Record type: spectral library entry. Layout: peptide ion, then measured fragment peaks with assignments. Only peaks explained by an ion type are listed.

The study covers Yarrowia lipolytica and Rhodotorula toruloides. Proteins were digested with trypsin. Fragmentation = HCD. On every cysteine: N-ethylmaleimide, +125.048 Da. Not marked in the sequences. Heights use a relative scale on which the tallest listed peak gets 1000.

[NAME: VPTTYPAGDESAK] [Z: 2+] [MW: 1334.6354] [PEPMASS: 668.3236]
M/Z|rel. int.|label
130.086|41|y1-NH3
136.075|98|Imm-Y
147.113|55|y1
169.132|102|a2
197.127|81|b2
199.107|75|internal PT
381.212|71|b4-H2O
387.683|63|y8++
399.226|43|b4
434.226|43|y4
463.223|90|internal PTTY
534.291|76|a5
561.267|60|y11-H2O++
562.287|67|b5
606.271|61|y6
618.792|464|y12++
659.322|127|prec-H2O++
774.364|1000|y8
937.430|281|y9
1038.475|281|y10
1139.525|270|y11
How sure: high